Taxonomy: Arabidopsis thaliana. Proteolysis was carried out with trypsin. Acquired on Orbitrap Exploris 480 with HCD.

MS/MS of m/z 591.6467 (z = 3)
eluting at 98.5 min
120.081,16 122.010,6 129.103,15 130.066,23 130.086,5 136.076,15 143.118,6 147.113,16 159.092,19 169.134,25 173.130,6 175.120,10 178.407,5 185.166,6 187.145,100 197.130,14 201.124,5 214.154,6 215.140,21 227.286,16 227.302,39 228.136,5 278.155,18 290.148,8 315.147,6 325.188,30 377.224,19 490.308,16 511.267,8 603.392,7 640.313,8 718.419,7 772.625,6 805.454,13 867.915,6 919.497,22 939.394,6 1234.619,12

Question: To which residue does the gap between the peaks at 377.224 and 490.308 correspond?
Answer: The distance between the peaks is 113.084, which fits the residue mass of leucine or isoleucine (L/I), 113.084.

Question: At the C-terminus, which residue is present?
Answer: The residue is lysine (K).

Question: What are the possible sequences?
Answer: TLPVQWENSDILVMK - 99%

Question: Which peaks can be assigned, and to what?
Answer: 187.145 is a2, 325.188 is internal PVQ, 919.497 is y8, 215.140 is b2, 377.224 is y3, 159.092 is imm. W, 278.155 is y2, 147.113 is y1, 490.308 is y4, 129.103 is y1-18, 197.130 is b2-18, 805.454 is y7, 1234.619 is y10, 640.313 is internal PVQWE, 511.267 is internal PVQW, 603.392 is y5, 718.419 is y6, 315.147 is internal QW, 130.086 is y1-17, 228.136 is internal VQ

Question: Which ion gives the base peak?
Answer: Peak m/z 187.145 -> a2: the first 2 residues (TL), charge 1+, minus CO.